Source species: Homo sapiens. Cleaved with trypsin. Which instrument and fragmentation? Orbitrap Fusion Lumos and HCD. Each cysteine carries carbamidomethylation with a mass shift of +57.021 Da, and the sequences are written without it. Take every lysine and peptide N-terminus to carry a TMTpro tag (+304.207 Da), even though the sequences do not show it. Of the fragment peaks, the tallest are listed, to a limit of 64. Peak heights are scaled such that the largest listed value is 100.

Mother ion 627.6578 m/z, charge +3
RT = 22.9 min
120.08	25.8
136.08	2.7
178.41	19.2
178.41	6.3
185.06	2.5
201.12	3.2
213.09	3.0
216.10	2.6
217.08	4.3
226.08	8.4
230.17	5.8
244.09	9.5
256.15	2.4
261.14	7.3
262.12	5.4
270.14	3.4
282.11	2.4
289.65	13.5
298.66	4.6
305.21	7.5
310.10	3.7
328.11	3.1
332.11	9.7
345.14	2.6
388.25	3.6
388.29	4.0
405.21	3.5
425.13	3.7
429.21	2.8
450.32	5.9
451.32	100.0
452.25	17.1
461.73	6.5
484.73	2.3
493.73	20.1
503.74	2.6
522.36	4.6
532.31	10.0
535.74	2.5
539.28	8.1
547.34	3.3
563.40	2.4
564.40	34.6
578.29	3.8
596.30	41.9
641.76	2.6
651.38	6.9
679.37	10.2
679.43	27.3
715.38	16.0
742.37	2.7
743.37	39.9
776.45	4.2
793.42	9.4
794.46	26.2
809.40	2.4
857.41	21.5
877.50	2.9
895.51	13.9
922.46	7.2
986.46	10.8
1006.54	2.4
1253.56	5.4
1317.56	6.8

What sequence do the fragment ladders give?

The neutral mass calculated from the precursor m/z 627.6578 and charge 3+ is 1879.952 Da.

With water plus a proton (19.018) as the starting point, the y ladder from the C-terminus reads:
y1 451.32: +432.30 = K(+304.21)
y2 564.40: +113.08 = L/I
y3 679.43: +115.03 = D
y4 794.46: +115.03 = D
y5 895.51: +101.05 = T
Remainder from the last y ion to MH+: 985.45 = a gap, not read here

The b ions, taken from the N-terminus, build up from a proton (1.007):
b1 452.25: +451.24 = M(+15.99) with the terminal +304.21
b2 539.28: +87.03 = S
b3 596.30: +57.02 = G
b4 743.37: +147.07 = F
b5 857.41: +114.04 = N
b6 986.46: +129.05 = E
b 1317.56: +331.10 = a gap, not read here
From the final b ion to the whole peptide (MH+ minus water): 545.39 = a gap (could be K(+304.21) + L/I, in either order)

So the match is M[Oxidation]SGFNETDDLK, and its mass works out to 1879.948 Da. These steps cannot tell L from I.

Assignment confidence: 99%
Annotated peaks: 451.32: y1+; 564.40: y2+; 679.43: y3+; 794.46: y4+; 895.51: y5+; 452.25: b1+; 539.28: b2+; 596.30: b3+; 743.37: b4+; 857.41: b5+; 986.46: b6+; 1317.56: b9+; 776.45: y4-H2O+; 877.50: y5-H2O+; 1006.54: y6-H2O+; 532.31: b3-CH4SO+; 578.29: b3-H2O+; 679.37: b4-CH4SO+; 793.42: b5-CH4SO+; 922.46: b6-CH4SO+; 1253.56: b9-CH4SO+; 715.38: a4+; 216.10: int NE-CO; 217.08: int TD; 226.08: int NE-H2O; 244.09: int NE; 262.12: int FN; 332.11: int TDD; 345.14: int NET; 120.08: imm(F); 305.21: tag ion